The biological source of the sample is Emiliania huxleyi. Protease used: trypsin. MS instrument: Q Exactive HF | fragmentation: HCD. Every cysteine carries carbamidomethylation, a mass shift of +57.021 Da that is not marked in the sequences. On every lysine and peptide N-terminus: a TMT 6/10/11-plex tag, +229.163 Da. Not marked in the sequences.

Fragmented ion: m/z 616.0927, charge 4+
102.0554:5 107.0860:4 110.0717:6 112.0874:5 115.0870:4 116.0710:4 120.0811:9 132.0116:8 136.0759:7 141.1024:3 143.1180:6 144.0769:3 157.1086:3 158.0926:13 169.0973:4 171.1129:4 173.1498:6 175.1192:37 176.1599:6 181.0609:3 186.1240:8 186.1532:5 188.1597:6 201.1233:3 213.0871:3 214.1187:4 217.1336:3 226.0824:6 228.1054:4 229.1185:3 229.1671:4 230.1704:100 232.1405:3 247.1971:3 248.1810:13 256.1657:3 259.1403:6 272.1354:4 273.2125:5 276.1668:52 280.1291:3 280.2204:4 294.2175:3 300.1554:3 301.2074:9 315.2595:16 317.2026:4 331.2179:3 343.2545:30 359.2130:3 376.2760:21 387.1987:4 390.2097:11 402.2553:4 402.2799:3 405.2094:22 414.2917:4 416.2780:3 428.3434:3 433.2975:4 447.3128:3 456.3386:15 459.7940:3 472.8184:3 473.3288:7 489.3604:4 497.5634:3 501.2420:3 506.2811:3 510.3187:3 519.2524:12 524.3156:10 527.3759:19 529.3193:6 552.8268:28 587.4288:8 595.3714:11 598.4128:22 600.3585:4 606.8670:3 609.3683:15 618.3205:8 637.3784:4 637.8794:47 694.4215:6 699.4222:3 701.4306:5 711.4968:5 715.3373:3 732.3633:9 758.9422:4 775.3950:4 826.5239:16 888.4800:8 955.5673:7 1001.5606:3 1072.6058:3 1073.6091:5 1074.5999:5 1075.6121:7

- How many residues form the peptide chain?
  Its length is 18 residues.

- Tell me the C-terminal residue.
  Arginine, i.e. R.

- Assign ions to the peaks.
  - 175.1192: y(1)
- 390.2097: y(3)
- 519.2524: y(4)
- 618.3205: y(5)
- 732.3633: y(6)
- 587.4288: b(1)
- 294.2175: b(1) 2+
- 416.2780: b(3) 2+
- 459.7940: b(4) 2+
- 524.3156: b(5) 2+
- 552.8268: b(6) 2+
- 609.3683: b(7) 2+
- 637.8794: b(8) 2+
- 694.4215: b(9) 2+
- 758.9422: b(10) 2+
- 157.1086: y(1)-H2O
- 158.0926: y(1)-NH3
- 272.1354: y(2)-NH3
- 501.2420: y(4)-H2O
- 715.3373: y(6)-NH3
- 600.3585: b(7)-H2O 2+
- 300.1554: EGL internal
- 102.0554: imm(E)
- 112.0874: imm(R-NH3)
- 120.0811: imm(F)
- 230.1704: intact tag

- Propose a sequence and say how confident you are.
  1. KPFSEGLGLENVNVETNR (prob. 0.99)

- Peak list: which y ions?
  y1, y3, y4, y5 and y6.

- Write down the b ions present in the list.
  b1, b3, b4, b5, b6, b7, b8, b9 and b10.

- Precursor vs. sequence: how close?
  Error +1.6 ppm vs. calculated m/z 616.0917.